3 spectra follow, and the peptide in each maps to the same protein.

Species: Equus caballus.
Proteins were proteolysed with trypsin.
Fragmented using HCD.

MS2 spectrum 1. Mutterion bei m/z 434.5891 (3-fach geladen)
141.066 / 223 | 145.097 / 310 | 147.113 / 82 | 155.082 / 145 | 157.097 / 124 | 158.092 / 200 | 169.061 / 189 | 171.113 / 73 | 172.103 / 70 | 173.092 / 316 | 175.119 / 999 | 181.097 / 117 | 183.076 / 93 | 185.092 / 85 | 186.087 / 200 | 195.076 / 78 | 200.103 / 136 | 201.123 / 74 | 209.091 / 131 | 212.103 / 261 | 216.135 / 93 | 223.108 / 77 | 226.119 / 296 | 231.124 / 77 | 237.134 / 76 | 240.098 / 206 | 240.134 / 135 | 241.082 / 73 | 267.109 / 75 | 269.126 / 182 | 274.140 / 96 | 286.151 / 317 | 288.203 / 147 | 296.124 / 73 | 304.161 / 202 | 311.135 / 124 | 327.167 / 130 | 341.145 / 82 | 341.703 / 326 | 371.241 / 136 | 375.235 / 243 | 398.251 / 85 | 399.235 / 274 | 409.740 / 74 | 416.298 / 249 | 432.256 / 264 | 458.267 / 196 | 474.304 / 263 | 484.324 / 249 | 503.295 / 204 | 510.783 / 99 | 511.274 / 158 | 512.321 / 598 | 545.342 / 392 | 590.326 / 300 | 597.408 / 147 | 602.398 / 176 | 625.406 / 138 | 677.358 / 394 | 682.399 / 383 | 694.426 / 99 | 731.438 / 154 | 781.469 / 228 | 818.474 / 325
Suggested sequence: ERILLSSAKER
Est. probability: 99%
Marked peaks: y1 (175.12), b4 (512.32), y6 (677.36), b2 (286.15), y5 (590.33), b3 (399.24), y3 (432.26), a4 (484.32), y4 (503.30), y2 (304.16), y1-NH3 (158.09), b2-NH3 (269.13), a5 (597.41), b5 (625.41), a3 (371.24), b6-H2O (694.43)
Probably mixed in: ANAEPSEKVSLR, 3+, precursor 434.23. Ions: b2 (186.09), y2 (288.20), y3 (375.24), y4 (474.30), y5 (602.40), y6 (731.44), y7 (818.47)

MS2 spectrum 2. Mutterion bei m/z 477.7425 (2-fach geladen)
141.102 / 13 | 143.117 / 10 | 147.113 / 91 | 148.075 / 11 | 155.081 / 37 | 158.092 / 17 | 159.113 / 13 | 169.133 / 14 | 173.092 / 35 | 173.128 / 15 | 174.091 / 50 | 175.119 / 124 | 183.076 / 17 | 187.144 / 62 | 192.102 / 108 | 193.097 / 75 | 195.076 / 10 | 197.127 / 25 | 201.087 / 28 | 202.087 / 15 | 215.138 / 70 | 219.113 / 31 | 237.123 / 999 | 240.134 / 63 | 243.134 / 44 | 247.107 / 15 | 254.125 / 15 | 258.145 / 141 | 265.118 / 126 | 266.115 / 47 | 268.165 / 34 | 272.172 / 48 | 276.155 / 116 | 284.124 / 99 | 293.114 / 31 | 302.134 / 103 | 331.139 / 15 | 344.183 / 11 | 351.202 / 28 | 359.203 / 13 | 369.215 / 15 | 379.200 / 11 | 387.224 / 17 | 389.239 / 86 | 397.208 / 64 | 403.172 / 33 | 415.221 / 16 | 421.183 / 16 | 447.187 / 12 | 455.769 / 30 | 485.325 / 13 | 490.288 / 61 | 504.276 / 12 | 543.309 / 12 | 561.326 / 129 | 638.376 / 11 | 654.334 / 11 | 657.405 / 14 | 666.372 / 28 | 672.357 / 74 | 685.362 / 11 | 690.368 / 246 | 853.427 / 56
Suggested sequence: TYEATLEK
Est. probability: 99%
Marked peaks: a2 (237.12), y6 (690.37), y2-H2O (258.15), y5 (561.33), b2 (265.12), y2 (276.16), internal EAT (302.13), internal EAT-H2O (284.12), y1 (147.11), y3 (389.24), y6-H2O (672.36), internal TL (215.14), internal TL-CO (187.14), y4 (490.29), y7 (853.43), internal LE (243.13), internal AT-H2O (155.08), internal AT (173.09), internal YE (293.11), internal EA (201.09), internal TL-H2O (197.13), internal EA-H2O (183.08), internal EATL (415.22), b2-H2O (247.11), b4-H2O (447.19), y5-H2O (543.31), internal TLE (344.18)

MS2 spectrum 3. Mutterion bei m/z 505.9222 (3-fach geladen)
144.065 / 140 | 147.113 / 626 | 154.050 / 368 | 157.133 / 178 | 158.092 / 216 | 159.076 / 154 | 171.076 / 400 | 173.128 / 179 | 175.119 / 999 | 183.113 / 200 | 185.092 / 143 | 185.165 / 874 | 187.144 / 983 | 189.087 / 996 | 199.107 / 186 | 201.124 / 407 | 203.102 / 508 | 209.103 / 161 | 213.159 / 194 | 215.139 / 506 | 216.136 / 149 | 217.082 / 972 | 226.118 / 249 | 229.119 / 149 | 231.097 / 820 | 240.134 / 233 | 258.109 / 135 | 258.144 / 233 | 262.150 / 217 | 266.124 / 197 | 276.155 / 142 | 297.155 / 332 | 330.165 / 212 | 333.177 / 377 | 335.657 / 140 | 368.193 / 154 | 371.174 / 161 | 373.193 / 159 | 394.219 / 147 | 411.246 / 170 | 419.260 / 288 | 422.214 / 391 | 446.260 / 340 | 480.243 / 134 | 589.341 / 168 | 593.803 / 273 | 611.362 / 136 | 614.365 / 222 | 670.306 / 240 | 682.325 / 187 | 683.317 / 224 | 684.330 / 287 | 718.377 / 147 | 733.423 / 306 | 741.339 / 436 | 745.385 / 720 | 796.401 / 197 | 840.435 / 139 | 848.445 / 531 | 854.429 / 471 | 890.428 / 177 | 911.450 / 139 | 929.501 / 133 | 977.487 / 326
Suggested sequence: SEIAHRFNDLGEK
Est. probability: 99%
Marked peaks: a2 (189.09), b2 (217.08), y1 (147.11), y3 (333.18), y4 (446.26), y10(2+) (593.80), y2-H2O (258.14), b3 (330.17), y2 (276.16)

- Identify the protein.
  Albumin (ALB, P35747).

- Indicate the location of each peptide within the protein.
  SEIAHRFNDLGEK (29-41), ERILLSSAKER (210-220), TYEATLEK (375-382).

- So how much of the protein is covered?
  The coverage comes to 32 of 607 residues, or 5%.